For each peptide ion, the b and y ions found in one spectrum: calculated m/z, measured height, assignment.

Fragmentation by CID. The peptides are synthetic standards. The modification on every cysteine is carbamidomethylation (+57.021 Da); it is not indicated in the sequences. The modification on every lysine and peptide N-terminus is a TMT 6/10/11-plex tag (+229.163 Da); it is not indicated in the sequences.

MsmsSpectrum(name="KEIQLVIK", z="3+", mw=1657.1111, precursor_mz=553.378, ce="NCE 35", data=[(294.218,4,"b1++"),(358.739,66,"b2++"),(376.276,34,"y1"),(415.281,47,"b3++"),(479.310,100,"b4++"),(489.360,71,"y2"),(535.852,87,"b5++"),(536.352,22,"y7++"),(585.387,71,"b6++"),(587.428,5,"b1"),(588.428,45,"y3"),(641.929,17,"b7++"),(701.512,32,"y4"),(716.471,4,"b2"),(829.571,23,"y5"),(942.655,8,"y6"),(957.613,3,"b4"),(1070.697,2,"b5"),(1071.698,3,"y7"),(1169.766,4,"b6"),(1282.850,2,"b7")])

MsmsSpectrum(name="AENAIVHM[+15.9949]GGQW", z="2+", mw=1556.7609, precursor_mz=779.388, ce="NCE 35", data=[(301.207,6,"b1"),(333.156,3,"y2"),(390.177,8,"y3"),(430.250,9,"b2"),(447.199,3,"y4"),(482.774,29,"b7++"),(544.293,6,"b3"),(556.292,41,"b8++"),(584.803,18,"b9++"),(594.234,15,"y5"),(613.313,22,"b10++"),(615.330,22,"b4"),(677.343,99,"b11++"),(728.414,59,"b5"),(731.293,50,"y6"),(827.482,100,"b6"),(830.361,19,"y7"),(943.445,4,"y8"),(964.541,54,"b7"),(1014.483,3,"y9"),(1111.577,6,"b8"),(1128.526,5,"y10"),(1225.620,4,"b10"),(1257.568,2,"y11")])

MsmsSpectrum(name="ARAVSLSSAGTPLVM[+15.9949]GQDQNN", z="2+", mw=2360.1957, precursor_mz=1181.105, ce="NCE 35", data=[(457.308,3,"b2"),(627.414,16,"b4"),(675.269,5,"y6"),(714.446,3,"b5"),(770.456,5,"b14++"),(822.305,8,"y7"),(827.530,16,"b6"),(843.974,5,"b15++"),(914.562,11,"b7"),(921.373,5,"y8"),(936.514,11,"b17++"),(994.028,100,"b18++"),(1001.594,8,"b8"),(1058.057,18,"b19++"),(1072.631,26,"b9"),(1115.078,42,"b20++"),(1129.653,11,"b10"),(1131.510,47,"y10"),(1230.700,66,"b11"),(1232.558,8,"y11"),(1289.579,11,"y12"),(1360.616,5,"y13"),(1440.837,18,"b13"),(1447.648,3,"y14"),(1534.680,3,"y15"),(1539.906,39,"b14"),(1686.941,16,"b15"),(1734.796,5,"y17"),(1872.021,3,"b17"),(1987.048,3,"b18")])

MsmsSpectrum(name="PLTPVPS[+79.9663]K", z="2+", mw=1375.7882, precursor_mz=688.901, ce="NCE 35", data=[(376.276,6,"y1"),(541.355,3,"b3"),(543.274,1,"y2"),(638.407,2,"b4"),(640.327,100,"y3"),(737.476,3,"b5"),(836.448,1,"y5")])

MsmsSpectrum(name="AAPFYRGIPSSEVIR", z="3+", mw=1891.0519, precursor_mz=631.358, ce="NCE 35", data=[(301.207,6,"b1"),(302.177,1,"y5++"),(372.244,8,"b2"),(387.271,12,"y3"),(394.219,5,"y7++"),(468.269,18,"b6++"),(469.297,2,"b3"),(496.779,5,"b7++"),(553.321,10,"b8++"),(557.322,2,"y10++"),(603.346,4,"y5"),(616.366,17,"b4"),(645.364,3,"b10++"),(688.880,5,"b11++"),(690.378,5,"y6"),(753.401,100,"b12++"),(760.915,17,"y13++"),(779.429,7,"b5"),(787.431,44,"y7"),(796.433,17,"y14++"),(802.935,67,"b13++"),(859.477,41,"b14++"),(900.515,2,"y8"),(957.536,17,"y9"),(1105.636,2,"b8")])

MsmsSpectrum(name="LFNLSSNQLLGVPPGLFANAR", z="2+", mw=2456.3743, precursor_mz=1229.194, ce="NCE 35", data=[(578.305,1,"y5"),(604.366,5,"b3"),(691.389,1,"y6"),(717.450,3,"b4"),(748.410,3,"y7"),(804.482,3,"b5"),(845.463,2,"y8"),(891.514,2,"b6"),(942.516,100,"y9"),(1005.557,2,"b7"),(1041.584,3,"y10"),(1058.071,2,"y20++"),(1098.605,13,"y11"),(1133.615,9,"b8"),(1211.690,17,"y12"),(1246.699,8,"b9"),(1324.774,3,"y13"),(1359.783,13,"b10"),(1416.805,12,"b11"),(1452.832,1,"y14"),(1515.873,42,"b12"),(1566.875,2,"y15"),(1653.907,2,"y16"),(1740.939,2,"y17")])

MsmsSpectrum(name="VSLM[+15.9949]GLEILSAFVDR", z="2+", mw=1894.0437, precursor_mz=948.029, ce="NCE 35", data=[(290.146,4,"y2"),(329.239,40,"b1"),(389.214,6,"y3"),(416.271,37,"b2"),(525.285,3,"y9++"),(529.355,50,"b3"),(536.283,31,"y4"),(607.320,20,"y5"),(676.390,33,"b4"),(683.855,4,"y12++"),(694.352,50,"y6"),(733.412,16,"b5"),(807.436,43,"y7"),(846.496,31,"b6"),(920.520,100,"y8"),(975.538,54,"b7"),(1049.563,60,"y9"),(1088.622,33,"b8"),(1162.647,17,"y10"),(1201.706,36,"b9"),(1219.668,90,"y11"),(1288.738,17,"b10"),(1359.776,9,"b11"),(1366.703,26,"y12"),(1479.788,9,"y13"),(1506.844,10,"b12"),(1566.820,51,"y14"),(1605.912,7,"b13"),(1720.939,66,"b14")])

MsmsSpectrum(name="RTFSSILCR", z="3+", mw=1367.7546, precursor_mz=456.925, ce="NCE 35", data=[(175.119,26,"y1"),(193.639,6,"b1++"),(224.620,1,"y3++"),(244.163,12,"b2++"),(281.163,3,"y4++"),(317.697,8,"b3++"),(335.150,15,"y2"),(361.213,12,"b4++"),(368.195,8,"y6++"),(386.271,9,"b1"),(404.729,27,"b5++"),(441.729,51,"y7++"),(448.234,100,"y3"),(461.271,22,"b6++"),(487.319,6,"b2"),(492.253,3,"y8++"),(517.813,47,"b7++"),(561.318,47,"y4"),(597.829,40,"b8++"),(634.387,4,"b3"),(648.350,27,"y5"),(735.382,9,"y6"),(808.451,3,"b5"),(882.450,8,"y7"),(921.536,5,"b6"),(983.498,3,"y8"),(1034.620,1,"b7")])

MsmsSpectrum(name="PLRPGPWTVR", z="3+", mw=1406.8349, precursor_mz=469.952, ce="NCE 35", data=[(175.119,30,"y1"),(188.121,3,"y3++"),(274.187,12,"y2"),(298.708,36,"b3++"),(327.223,1,"b1"),(329.687,30,"y5++"),(358.198,3,"y6++"),(375.235,22,"y3"),(406.724,18,"y7++"),(424.271,12,"b6++"),(440.307,27,"b2"),(484.775,3,"y8++"),(517.311,18,"b7++"),(541.317,6,"y9++"),(561.314,18,"y4"),(567.835,71,"b8++"),(596.408,10,"b3"),(617.369,100,"b9++"),(658.367,29,"y5"),(715.389,16,"y6"),(812.441,48,"y7"),(1134.662,2,"b8")])

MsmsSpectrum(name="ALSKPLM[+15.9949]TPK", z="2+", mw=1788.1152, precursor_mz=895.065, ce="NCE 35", data=[(301.207,10,"b1"),(376.276,23,"y1"),(414.291,12,"b2"),(473.328,80,"y2"),(478.321,1,"b5++"),(501.323,9,"b3"),(534.863,1,"b6++"),(574.376,15,"y3"),(608.380,2,"b7++"),(644.907,3,"y7++"),(658.904,7,"b8++"),(688.423,8,"y8++"),(707.431,6,"b9++"),(721.412,10,"y4"),(744.965,25,"y9++"),(834.496,8,"y5"),(858.581,100,"b4"),(931.548,52,"y6"),(955.634,2,"b5"),(1068.718,20,"b6"),(1215.754,17,"b7"),(1288.806,8,"y7"),(1316.801,26,"b8"),(1375.838,8,"y8"),(1413.854,3,"b9"),(1488.922,7,"y9")])